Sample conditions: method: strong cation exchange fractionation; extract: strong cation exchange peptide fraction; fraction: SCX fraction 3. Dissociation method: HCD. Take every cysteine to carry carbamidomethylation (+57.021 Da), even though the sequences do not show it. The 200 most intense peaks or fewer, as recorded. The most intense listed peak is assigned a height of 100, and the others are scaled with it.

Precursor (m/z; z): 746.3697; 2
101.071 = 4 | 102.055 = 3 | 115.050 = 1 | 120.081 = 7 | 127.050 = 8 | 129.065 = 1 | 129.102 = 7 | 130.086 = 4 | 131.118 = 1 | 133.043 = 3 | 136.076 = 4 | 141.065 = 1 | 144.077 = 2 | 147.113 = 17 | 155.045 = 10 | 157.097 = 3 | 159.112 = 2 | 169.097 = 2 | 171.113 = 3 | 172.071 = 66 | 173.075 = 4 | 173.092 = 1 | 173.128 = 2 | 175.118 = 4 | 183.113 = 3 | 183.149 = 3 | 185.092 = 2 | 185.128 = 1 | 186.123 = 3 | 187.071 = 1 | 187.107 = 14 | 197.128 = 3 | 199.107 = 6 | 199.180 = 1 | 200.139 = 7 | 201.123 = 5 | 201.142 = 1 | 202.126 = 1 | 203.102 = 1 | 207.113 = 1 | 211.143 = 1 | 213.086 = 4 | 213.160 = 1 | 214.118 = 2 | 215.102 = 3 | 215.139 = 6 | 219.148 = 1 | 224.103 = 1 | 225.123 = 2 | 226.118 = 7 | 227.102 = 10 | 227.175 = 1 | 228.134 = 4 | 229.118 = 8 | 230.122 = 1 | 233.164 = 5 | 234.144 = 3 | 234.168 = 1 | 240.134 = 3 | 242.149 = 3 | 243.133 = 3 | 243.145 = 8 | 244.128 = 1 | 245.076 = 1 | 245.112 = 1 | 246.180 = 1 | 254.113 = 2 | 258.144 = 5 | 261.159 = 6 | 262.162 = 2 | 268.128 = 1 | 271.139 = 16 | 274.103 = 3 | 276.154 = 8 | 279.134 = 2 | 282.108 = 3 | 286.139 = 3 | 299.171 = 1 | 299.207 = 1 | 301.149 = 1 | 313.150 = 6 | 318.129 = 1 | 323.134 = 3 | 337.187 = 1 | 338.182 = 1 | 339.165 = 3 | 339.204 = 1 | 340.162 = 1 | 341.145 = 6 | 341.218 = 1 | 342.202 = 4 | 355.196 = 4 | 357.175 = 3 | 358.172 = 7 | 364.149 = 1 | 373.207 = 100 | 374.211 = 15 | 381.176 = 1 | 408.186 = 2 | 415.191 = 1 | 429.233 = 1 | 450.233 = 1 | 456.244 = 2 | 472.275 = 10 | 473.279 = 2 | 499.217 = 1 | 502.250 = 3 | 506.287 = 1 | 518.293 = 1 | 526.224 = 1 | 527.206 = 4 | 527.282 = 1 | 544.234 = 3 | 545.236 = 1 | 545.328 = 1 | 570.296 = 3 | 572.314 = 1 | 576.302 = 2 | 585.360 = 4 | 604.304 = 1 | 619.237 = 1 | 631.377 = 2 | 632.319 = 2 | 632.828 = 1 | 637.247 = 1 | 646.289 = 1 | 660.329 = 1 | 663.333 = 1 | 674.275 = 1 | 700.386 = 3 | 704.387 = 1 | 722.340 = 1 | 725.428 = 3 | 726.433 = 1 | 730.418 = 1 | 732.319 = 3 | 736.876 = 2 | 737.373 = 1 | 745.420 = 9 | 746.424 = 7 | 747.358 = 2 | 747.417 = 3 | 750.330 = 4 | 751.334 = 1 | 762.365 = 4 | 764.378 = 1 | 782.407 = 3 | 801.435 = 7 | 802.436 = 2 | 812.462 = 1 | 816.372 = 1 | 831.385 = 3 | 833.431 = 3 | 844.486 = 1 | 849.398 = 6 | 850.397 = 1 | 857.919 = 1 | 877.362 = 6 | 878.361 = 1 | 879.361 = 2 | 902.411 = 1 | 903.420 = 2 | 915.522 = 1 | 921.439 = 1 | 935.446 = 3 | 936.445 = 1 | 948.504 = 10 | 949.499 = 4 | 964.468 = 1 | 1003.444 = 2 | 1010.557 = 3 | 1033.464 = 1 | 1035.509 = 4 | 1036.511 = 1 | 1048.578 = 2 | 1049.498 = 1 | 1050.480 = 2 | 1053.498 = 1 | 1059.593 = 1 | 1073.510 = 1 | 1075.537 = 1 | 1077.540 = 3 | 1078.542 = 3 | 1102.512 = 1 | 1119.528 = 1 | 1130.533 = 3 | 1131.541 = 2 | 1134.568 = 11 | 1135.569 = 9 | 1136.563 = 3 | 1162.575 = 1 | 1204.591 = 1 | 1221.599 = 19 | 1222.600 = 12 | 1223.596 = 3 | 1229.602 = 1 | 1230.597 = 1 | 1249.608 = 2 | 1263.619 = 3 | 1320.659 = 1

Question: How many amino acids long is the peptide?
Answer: The peptide has 14 residues.

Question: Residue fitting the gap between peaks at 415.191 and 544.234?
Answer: The spacing comes out at 129.043. That corresponds to glutamate (E), residue mass 129.043.

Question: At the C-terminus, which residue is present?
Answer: Lysine, K.

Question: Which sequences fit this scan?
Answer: GNVSGEFTDLVPEK
Confidence in the match: 99%
Could also be: -

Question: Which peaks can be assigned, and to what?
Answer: 373.207 y3; 172.071 b2; 1221.599 y11; 147.113 y1; 271.139 b3; 374.211 y3 13C; 187.107 int VS; 1222.600 y11 13C; 1134.568 y10; 155.045 b2-NH3; 227.102 int PE; 472.275 y4; 948.504 y8; 1135.569 y10 13C; 276.154 y2; 243.145 a3; 229.118 int DL; 226.118 int VSG-H2O; 120.081 imm F; 801.435 y7; 358.172 b4; 129.102 y1-H2O; 341.145 b4-NH3; 199.107 int PE-CO; 258.144 y2-H2O; 201.123 int DL-CO; 130.086 y1-NH3; 173.075 b2 13C; 527.206 b6-NH3; 585.360 y5; 355.196 y3-H2O; 1223.596 y11 13C2; 1136.563 y10 13C2; 544.234 b6; 700.386 y6; 274.103 int SGE; 102.055 imm E; 1077.540 y9; 197.128 int VP; 1078.542 y9 13C; 186.123 int NV-CO; 159.112 int VS-CO; 214.118 int NV; 169.097 int VS-H2O; 254.113 b3-NH3; 144.077 a2; 802.436 y7 13C; 473.279 y4 13C; 1003.444 b10-NH3; 187.071 int GE; 1102.512 b11-NH3; 1119.528 b11; 364.149 int FTD; 340.162 b4-H2O; 429.233 int TDLV; 230.122 int DL 13C; 1320.659 y12; 526.224 b6-H2O; 213.160 int LV; 301.149 int NVS; 545.236 b6 13C; 244.128 int VSG; 415.191 b5; 674.275 b7-NH3; 202.126 int DL-CO 13C

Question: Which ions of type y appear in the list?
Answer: y1, y2, y3, y4, y5, y6, y7, y8, y9, y10, y11 and y12.

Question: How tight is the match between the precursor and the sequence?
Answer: Theoretical m/z 746.3699; mass error -0.3 ppm.

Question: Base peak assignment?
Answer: The annotation at m/z 373.207 is y3, which stands for the last 3 residues (PEK), charge 1+.